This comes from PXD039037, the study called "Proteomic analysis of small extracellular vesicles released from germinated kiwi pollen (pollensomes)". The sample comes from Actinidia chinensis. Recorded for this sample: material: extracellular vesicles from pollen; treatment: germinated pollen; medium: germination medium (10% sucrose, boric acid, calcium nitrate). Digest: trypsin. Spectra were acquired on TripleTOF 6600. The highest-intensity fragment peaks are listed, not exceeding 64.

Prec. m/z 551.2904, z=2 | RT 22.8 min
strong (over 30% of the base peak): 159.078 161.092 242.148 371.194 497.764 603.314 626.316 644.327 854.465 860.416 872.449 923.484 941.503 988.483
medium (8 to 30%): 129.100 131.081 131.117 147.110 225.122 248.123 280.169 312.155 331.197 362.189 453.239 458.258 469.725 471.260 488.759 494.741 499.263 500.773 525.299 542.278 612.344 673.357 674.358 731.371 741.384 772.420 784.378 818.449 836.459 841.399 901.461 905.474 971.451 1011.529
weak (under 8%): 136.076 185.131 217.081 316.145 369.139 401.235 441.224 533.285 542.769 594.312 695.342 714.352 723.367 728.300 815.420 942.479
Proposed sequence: ESIKDAPISAA (prob. 0.99)
Elemental formula: C47H80N12O18; Calculated mass: 1100.5714 Da; Mass error: -4.6 ppm; Share of listed intensity explained: 46%; Bonds covered: 7 of 10; Measured neutral mass: 1100.566 Da
Peak annotations: 161.092 (y2); 248.123 (y3); 772.420 (y8); 217.081 (b2); 458.258 (b4); 644.327 (b6); 741.384 (b7); 371.194 (b7++); 854.465 (b8); 941.503 (b9); 471.260 (b9++); 312.155 (b3-H2O); 626.316 (b6-H2O); 723.367 (b7-H2O); 362.189 (b7-H2O++); 836.459 (b8-H2O); 923.484 (b9-H2O); 497.764 (b10-H2O++); 542.278 (p-H2O++); 542.769 (p-NH3++); 131.081 (int(SA-CO)); 159.078 (int(SA))